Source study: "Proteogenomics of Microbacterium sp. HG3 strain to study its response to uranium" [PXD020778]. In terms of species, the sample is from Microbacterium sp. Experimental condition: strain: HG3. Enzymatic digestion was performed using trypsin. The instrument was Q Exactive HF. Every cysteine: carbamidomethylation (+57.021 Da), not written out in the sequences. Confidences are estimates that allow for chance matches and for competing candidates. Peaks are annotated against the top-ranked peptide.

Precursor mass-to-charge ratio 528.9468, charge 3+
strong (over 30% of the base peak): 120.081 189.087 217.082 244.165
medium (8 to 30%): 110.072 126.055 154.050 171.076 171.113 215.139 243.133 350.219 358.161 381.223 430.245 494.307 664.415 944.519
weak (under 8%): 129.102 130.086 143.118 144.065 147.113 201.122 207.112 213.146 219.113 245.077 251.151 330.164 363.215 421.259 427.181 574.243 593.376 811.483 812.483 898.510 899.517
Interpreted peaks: 147.113 -> y1, 244.165 -> y2, 381.223 -> y3, 494.307 -> y4, 593.376 -> y5, 664.415 -> y6, 811.483 -> y7, 898.510 -> y8, 217.082 -> b2, 330.164 -> b3, 129.102 -> y1-18, 130.086 -> y1-17, 363.215 -> y3-18, 189.087 -> a2, 143.118 -> internal AV-28, 171.113 -> internal AV, 201.122 -> internal LS, 215.139 -> internal EL-28, 219.113 -> internal FA, 243.133 -> internal EL, 245.077 -> internal ED, 251.151 -> internal LH, 350.219 -> internal VLH, 358.161 -> internal LED, 110.072 -> imm H, 120.081 -> imm F, 899.517 -> y8+i
What it could be:
1) SELEDLSFAVLHPK | 0.99
PTMs: none
Elemental formula: C72H113N17O23
Theoretical neutral mass: 1583.8195 Da
Matched intensity: 79%
Cleavages seen: 10 of 13
Measured neutral mass: 1583.819 Da